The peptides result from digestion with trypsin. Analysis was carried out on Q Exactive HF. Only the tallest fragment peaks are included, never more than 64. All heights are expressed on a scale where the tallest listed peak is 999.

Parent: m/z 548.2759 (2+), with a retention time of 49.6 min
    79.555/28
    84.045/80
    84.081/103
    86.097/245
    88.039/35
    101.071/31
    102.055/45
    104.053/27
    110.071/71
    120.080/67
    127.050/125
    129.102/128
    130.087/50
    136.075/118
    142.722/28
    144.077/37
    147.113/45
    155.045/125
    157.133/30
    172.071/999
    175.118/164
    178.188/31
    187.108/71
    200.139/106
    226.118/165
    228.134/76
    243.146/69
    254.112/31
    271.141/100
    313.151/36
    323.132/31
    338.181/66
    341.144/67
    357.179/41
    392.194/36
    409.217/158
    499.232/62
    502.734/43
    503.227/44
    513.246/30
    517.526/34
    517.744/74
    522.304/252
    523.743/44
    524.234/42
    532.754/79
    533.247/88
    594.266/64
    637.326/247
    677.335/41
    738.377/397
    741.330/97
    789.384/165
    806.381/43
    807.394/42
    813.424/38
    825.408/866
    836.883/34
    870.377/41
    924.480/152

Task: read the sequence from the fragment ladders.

In neutral form, the 2+ precursor at m/z 548.2759 has a mass of 1094.537 Da.

y series, reading in from the C-terminus, initial value water plus a proton (19.018):
y1 175.118: +156.100 = R
y2 338.181: +163.063 = Y
y3 409.217: +71.036 = A
y4 522.304: +113.087 = L/I
y5 637.326: +115.022 = D
y6 738.377: +101.051 = T
y7 825.408: +87.031 = S
y8 924.480: +99.072 = V
How far from the last y ion to MH+? 171.06 = tentatively G + N, order unknown

b-ion series, N-terminus onward, starting at 1.007 (a proton):
b2 172.071: +171.064 = tentatively G + N, order unknown
b3 271.141: +99.070 = V

Reading, N- to C-terminus: <171.064>VSTDLAYR (unresolved stretches are given as masses). L stands for leucine or isoleucine, which have the same mass.

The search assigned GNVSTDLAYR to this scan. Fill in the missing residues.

Gap 171.064 -> GN (171.064)
The whole peptide comes to 1094.536 Da, against 1094.537 measured.

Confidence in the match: secure, 99%
Peak assignments: imm. L/I = 86.097, imm. D = 88.039, imm. Y = 136.075, a2 = 144.077, b2-NH3 = 155.045, b2 = 172.071, y1 = 175.118, internal VS = 187.108, a3 = 243.146, b3-NH3 = 254.112, b3 = 271.141, y2 = 338.181, b4-NH3 = 341.144, y3-NH3 = 392.194, y3 = 409.217, y4 = 522.304, y5 = 637.326, y6 = 738.377, b8-NH3 = 741.330, y7-H2O = 807.394, y7 = 825.408, y8 = 924.480